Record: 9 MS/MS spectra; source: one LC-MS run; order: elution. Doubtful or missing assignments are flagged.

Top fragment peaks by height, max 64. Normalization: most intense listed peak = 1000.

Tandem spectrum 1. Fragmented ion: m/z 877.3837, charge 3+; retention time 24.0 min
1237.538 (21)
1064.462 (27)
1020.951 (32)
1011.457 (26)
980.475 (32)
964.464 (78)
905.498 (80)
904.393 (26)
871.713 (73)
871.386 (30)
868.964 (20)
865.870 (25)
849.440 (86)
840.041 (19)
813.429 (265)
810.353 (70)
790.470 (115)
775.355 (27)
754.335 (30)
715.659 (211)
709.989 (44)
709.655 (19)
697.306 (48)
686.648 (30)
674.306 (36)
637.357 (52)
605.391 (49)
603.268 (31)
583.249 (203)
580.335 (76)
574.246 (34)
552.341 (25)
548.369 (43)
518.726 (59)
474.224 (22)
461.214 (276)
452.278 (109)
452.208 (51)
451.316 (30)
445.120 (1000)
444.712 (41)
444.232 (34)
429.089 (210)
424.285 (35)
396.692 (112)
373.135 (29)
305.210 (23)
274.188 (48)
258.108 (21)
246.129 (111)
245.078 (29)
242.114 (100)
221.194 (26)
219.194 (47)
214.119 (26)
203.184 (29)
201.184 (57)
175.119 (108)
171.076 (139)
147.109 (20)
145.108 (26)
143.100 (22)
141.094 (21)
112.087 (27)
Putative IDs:
1. [Acetyl]-AGAEDSPGRQPELDEDETAEC[Carbamidomethyl]RR [0.90]
What each peak is: 175.119 is y1; 246.129 is y3++; 396.692 is y6++; 461.214 is y7++; 518.726 is y8++; 583.249 is y9++; 697.306 is y11++; 810.353 is y13++; 171.076 is b2; 242.114 is b3; 1011.457 is b10; 1237.538 is b12; 474.224 is y3-NH3; 603.268 is y4-NH3; 674.306 is y5-NH3; 775.355 is y6-NH3; 904.393 is y7-NH3; 452.208 is y7-H2O++; 574.246 is y9-H2O++; 865.870 is y14-NH3++; 1020.951 is y17-NH3++; 1064.462 is y18-NH3++; 214.119 is a3; 871.386 is p-H2O+++; 871.713 is p-NH3+++; 258.108 is internal GAE; 373.135 is internal GAED; 112.087 is immonium R-NH3

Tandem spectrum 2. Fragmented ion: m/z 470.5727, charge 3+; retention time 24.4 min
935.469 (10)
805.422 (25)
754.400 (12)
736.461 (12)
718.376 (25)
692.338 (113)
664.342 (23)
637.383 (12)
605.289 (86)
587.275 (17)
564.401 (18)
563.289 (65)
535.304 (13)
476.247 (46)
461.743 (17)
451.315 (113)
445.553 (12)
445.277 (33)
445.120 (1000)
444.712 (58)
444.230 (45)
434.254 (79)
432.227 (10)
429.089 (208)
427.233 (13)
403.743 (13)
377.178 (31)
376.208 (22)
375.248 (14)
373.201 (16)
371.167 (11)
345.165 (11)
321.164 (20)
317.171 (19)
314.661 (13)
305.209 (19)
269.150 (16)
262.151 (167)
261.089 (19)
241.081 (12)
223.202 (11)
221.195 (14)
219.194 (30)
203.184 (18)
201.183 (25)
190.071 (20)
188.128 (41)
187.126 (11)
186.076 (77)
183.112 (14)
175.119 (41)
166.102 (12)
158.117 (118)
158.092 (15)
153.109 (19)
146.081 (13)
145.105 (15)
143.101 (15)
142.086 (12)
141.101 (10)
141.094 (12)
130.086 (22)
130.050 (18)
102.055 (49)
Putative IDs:
1. [iTRAQ8plex]-EEEIEVDSR [0.99]
What each peak is: 175.119 is y1; 262.151 is y2; 377.178 is y3; 476.247 is y4; 605.289 is y5; 718.376 is y6; 434.254 is b1; 692.338 is b3; 805.422 is b4; 158.092 is y1-NH3; 587.275 is y5-H2O; 535.304 is a2; 664.342 is a3; 102.055 is immonium E; 305.209 is tag ion

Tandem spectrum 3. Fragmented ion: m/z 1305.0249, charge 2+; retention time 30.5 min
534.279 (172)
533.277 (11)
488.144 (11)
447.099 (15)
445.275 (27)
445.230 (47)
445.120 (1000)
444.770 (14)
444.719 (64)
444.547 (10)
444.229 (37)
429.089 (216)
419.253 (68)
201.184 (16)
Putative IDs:
1. [iTRAQ8plex]-NDVPC[Carbamidomethyl]DDFSSC[Carbamidomethyl]PSNNTC[Carbamidomethyl]C[Carbamidomethyl]R [0.60]
What each peak is: 419.253 is b1; 534.279 is b2

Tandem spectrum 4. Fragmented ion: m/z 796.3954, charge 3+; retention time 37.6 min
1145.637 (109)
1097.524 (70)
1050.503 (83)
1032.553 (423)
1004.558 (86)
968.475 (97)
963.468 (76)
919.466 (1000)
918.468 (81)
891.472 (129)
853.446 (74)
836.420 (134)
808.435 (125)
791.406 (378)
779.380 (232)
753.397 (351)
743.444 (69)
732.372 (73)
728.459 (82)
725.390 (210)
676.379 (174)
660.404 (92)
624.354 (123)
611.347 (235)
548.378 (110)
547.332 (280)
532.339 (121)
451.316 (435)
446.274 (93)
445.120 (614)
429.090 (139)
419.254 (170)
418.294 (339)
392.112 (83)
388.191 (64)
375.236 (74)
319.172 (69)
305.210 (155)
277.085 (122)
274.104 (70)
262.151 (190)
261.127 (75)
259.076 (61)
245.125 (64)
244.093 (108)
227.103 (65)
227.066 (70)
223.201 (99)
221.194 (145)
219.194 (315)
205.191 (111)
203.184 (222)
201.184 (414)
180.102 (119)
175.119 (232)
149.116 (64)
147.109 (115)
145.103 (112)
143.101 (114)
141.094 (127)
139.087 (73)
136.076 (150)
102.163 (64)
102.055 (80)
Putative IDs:
1. [iTRAQ8plex]-NLSNDDSVTDSQM[Oxidation]LTAISR [0.99]
What each peak is: 175.119 is y1; 262.151 is y2; 375.236 is y3; 446.274 is y4; 660.404 is y6; 419.254 is b1; 532.339 is b2; 963.468 is b6; 1050.503 is b7; 245.125 is y2-NH3; 743.444 is y7-CH4SO; 918.468 is y8-NH3; 305.210 is tag ion

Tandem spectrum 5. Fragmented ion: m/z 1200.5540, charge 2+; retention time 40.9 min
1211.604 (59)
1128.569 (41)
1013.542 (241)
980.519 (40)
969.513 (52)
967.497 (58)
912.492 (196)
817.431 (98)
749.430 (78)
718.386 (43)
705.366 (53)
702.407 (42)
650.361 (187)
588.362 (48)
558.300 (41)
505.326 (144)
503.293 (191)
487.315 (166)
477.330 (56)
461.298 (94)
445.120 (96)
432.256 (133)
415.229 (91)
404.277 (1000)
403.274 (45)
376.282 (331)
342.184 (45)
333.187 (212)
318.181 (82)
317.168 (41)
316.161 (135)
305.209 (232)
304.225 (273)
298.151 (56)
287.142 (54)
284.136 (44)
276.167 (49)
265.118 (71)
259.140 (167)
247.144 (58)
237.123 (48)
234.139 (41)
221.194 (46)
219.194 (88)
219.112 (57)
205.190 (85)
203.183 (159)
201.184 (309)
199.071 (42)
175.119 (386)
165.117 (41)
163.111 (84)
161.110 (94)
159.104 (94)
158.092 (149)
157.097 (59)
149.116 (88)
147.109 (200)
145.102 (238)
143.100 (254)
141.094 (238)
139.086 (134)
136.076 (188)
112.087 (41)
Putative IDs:
1. [iTRAQ8plex]-VTM[Oxidation]NDEDM[Oxidation]DTYVFAVGTR [0.99]
What each peak is: 175.119 is y1; 276.167 is y2; 333.187 is y3; 432.256 is y4; 503.293 is y5; 650.361 is y6; 749.430 is y7; 912.492 is y8; 1013.542 is y9; 1128.569 is y10; 404.277 is b1; 505.326 is b2; 158.092 is y1-NH3; 259.140 is y2-NH3; 316.161 is y3-NH3; 415.229 is y4-NH3; 1211.604 is y11-CH4SO; 487.315 is b2-H2O; 588.362 is b3-CH4SO; 702.407 is b4-CH4SO; 817.431 is b5-CH4SO; 376.282 is a1; 477.330 is a2; 157.097 is internal VG; 219.112 is internal FA; 237.123 is internal TY-CO; 247.144 is internal VF; 265.118 is internal TY; 318.181 is internal VFA; 112.087 is immonium R-NH3; 136.076 is immonium Y; 305.209 is tag ion; 317.168 is y3-NH3 13C

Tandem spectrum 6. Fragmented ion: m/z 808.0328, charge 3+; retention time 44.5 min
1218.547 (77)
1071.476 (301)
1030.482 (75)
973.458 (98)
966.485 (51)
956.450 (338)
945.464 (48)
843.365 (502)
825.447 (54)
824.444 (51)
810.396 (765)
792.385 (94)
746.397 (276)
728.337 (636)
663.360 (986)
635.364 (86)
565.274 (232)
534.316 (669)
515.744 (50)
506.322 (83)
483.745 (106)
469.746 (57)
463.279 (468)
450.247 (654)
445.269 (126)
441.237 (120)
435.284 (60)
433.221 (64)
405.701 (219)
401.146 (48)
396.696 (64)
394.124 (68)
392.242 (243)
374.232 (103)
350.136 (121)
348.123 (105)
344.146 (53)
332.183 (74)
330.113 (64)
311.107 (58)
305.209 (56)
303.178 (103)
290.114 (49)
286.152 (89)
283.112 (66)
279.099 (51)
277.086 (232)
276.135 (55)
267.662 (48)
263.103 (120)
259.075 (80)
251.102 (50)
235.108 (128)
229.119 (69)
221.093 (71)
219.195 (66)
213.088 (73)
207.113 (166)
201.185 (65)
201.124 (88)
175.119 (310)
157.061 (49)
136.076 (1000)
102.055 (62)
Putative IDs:
1. [iTRAQ8plex]-SAAEM[Oxidation]YGSSFDLDYDFQR [0.99]
What each peak is: 175.119 is y1; 303.178 is y2; 450.247 is y3; 565.274 is y4; 728.337 is y5; 843.365 is y6; 956.450 is y7; 1071.476 is y8; 1218.547 is y9; 392.242 is b1; 463.279 is b2; 534.316 is b3; 663.360 is b4; 810.396 is b5; 973.458 is b6; 1030.482 is b7; 286.152 is y2-NH3; 433.221 is y3-NH3; 445.269 is b2-H2O; 746.397 is b5-CH4SO; 792.385 is b5-H2O; 966.485 is b7-CH4SO; 435.284 is a2; 506.322 is a3; 635.364 is a4; 945.464 is a6; 201.124 is internal DL-CO; 207.113 is internal SF-CO; 221.093 is internal YG; 229.119 is internal DL; 235.108 is internal SF; 251.102 is internal DY-CO; 259.075 is internal EM[Oxidation]-H2O; 263.103 is internal FD; 276.135 is internal FQ; 277.086 is internal EM[Oxidation]; 279.099 is internal DY; 283.112 is internal M[Oxidation]Y-CO; 311.107 is internal M[Oxidation]Y; 330.113 is internal AEM[Oxidation]-H2O; 344.146 is internal DLD; 348.123 is internal AEM[Oxidation]; 350.136 is internal SFD; 394.124 is internal DYD; 102.055 is immonium E; 136.076 is immonium Y; 305.209 is tag ion

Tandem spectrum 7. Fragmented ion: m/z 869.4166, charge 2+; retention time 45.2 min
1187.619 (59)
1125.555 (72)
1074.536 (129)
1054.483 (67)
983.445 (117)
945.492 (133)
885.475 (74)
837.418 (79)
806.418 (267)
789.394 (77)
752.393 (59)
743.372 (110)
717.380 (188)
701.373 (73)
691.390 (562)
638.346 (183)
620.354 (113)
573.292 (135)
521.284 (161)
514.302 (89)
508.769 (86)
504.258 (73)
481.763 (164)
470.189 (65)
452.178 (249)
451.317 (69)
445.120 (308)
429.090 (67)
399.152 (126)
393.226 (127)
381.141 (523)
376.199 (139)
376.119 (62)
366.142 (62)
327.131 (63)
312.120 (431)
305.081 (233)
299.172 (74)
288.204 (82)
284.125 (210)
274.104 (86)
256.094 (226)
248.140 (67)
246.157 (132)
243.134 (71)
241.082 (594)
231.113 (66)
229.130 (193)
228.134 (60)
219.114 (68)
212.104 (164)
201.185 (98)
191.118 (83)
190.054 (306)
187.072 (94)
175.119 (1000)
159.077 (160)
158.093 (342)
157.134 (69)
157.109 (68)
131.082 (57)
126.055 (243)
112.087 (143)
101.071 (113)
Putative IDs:
1. [Acetyl]-M[Oxidation]DASALERDAVQFAR [0.99]
What each peak is: 175.119 is y1; 246.157 is y2; 393.226 is y3; 521.284 is y4; 620.354 is y5; 691.390 is y6; 806.418 is y7; 481.763 is y8++; 638.346 is y11++; 717.380 is y13++; 190.054 is b1; 305.081 is b2; 376.119 is b3; 157.109 is y1-H2O; 158.093 is y1-NH3; 229.130 is y2-NH3; 376.199 is y3-NH3; 504.258 is y4-NH3; 789.394 is y7-NH3; 945.492 is y8-NH3; 1074.536 is y9-NH3; 1187.619 is y10-NH3; 241.082 is b2-CH4SO; 312.120 is b3-CH4SO; 399.152 is b4-CH4SO; 470.189 is b5-CH4SO; 983.445 is b9-CH4SO; 1054.483 is b10-CH4SO; 837.418 is p-CH4SO++; 131.082 is internal AS-CO; 159.077 is internal AS; 187.072 is internal DA; 191.118 is internal FA-CO; 219.114 is internal FA; 228.134 is internal VQ; 243.134 is internal LE; 256.094 is internal DAS-H2O; 274.104 is internal DAS; 299.172 is internal AVQ; 101.071 is immonium Q; 112.087 is immonium R-NH3

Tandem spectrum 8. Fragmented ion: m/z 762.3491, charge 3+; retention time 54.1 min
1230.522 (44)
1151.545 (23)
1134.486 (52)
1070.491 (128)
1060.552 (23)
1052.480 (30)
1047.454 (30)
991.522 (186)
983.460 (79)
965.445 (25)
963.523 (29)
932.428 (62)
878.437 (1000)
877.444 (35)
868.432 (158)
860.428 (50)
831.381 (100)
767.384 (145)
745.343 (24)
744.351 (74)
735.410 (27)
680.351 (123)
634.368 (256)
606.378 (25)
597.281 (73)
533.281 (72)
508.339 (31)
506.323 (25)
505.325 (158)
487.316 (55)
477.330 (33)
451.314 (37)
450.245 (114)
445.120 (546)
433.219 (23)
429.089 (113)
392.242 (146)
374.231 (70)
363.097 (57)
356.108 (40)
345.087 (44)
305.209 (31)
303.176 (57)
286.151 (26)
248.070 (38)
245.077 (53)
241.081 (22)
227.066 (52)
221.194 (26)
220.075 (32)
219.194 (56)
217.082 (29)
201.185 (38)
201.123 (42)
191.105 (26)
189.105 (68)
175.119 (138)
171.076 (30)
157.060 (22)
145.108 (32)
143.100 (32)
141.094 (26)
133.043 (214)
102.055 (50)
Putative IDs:
1. [iTRAQ8plex]-SLEEDIC[Carbamidomethyl]SDTSFM[Oxidation]FQR [0.99]
What each peak is: 175.119 is y1; 303.176 is y2; 450.245 is y3; 597.281 is y4; 744.351 is y5; 831.381 is y6; 932.428 is y7; 1047.454 is y8; 1134.486 is y9; 392.242 is b1; 505.325 is b2; 634.368 is b3; 878.437 is b5; 991.522 is b6; 1151.545 is b7; 286.151 is y2-NH3; 433.219 is y3-NH3; 533.281 is y4-CH4SO; 680.351 is y5-CH4SO; 767.384 is y6-CH4SO; 868.432 is y7-CH4SO; 983.460 is y8-CH4SO; 1070.491 is y9-CH4SO; 1230.522 is y10-CH4SO; 487.316 is b2-H2O; 860.428 is b5-H2O; 477.330 is a2; 606.378 is a3; 963.523 is a6; 217.082 is internal DT; 220.075 is internal C[Carbamidomethyl]S-CO; 227.066 is internal ED-H2O; 245.077 is internal ED; 248.070 is internal C[Carbamidomethyl]S; 345.087 is internal C[Carbamidomethyl]SD-H2O; 363.097 is internal C[Carbamidomethyl]SD; 102.055 is immonium E; 133.043 is immonium C(cam); 305.209 is tag ion; 506.323 is b2 13C; 745.343 is y5 13C

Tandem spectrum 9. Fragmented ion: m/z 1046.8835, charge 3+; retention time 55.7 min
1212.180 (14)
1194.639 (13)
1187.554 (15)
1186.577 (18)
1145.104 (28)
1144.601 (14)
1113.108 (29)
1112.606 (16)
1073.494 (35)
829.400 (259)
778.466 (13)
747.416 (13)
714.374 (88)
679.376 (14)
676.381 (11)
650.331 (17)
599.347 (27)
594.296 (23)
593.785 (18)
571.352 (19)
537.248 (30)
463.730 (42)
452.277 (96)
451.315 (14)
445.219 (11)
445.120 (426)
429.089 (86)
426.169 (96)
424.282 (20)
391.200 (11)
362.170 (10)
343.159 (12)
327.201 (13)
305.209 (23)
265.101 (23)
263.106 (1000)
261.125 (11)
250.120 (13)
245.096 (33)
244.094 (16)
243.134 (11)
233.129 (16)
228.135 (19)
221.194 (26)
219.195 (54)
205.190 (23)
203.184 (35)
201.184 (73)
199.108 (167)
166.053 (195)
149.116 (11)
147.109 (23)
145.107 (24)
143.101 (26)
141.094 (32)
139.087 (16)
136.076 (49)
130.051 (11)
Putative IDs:
1. [iTRAQ8plex]-FFDDPM[Oxidation]LLELAK[iTRAQ8plex]QDVVLNYPM[Oxidation] [0.99]
What each peak is: 166.053 is y1; 263.106 is y2; 426.169 is y3; 452.277 is b1; 599.347 is b2; 714.374 is b3; 829.400 is b4; 1073.494 is b6; 1186.577 is b7; 1144.601 is b14++; 199.108 is y2-CH4SO; 245.096 is y2-H2O; 362.170 is y3-CH4SO; 424.282 is a1; 571.352 is a2; 228.135 is internal LN; 233.129 is internal M[Oxidation]L-CO; 243.134 is internal LE; 244.094 is internal QD; 261.125 is internal M[Oxidation]L; 327.201 is internal VLN; 343.159 is internal QDV; 391.200 is internal LNY; 136.076 is immonium Y; 305.209 is tag ion; 1145.104 is b14++ 13C

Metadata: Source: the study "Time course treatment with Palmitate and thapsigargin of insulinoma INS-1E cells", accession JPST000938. The sample material stems from Rattus rattus. Conditions of this sample: material: INS-1E insulinoma cells; strain: INS-1E. Protease for the digest: trypsin. Acquisition details: instrument LTQ Orbitrap Velos, fragmentation HCD.